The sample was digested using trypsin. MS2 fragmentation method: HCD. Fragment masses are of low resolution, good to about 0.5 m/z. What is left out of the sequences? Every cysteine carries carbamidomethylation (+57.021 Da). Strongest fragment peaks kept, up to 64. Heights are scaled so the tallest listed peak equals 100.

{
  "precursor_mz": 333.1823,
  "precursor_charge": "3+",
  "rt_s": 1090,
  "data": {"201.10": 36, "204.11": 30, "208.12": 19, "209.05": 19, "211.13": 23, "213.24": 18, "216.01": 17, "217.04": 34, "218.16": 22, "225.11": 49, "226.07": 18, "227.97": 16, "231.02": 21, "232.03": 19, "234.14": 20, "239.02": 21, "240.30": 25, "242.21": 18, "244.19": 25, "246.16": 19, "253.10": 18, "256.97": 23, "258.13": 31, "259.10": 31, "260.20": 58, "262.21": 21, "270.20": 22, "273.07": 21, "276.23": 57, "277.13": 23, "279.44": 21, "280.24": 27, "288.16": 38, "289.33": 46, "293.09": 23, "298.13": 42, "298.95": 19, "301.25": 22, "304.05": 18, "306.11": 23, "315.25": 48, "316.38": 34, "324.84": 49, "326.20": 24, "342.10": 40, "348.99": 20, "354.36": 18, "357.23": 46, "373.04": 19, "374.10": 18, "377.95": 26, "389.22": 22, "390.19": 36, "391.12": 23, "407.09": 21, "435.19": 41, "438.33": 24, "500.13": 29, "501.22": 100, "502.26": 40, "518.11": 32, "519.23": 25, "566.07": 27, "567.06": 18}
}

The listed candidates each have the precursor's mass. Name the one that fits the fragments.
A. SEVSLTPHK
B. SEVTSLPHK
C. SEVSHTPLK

Choose C, SEVSHTPLK.

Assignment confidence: fairly confident, 95%
Peak labels: [(217.04, "b2+"), (260.20, "y2+"), (288.16, "a3+"), (342.10, "y6++"), (357.23, "y3+")]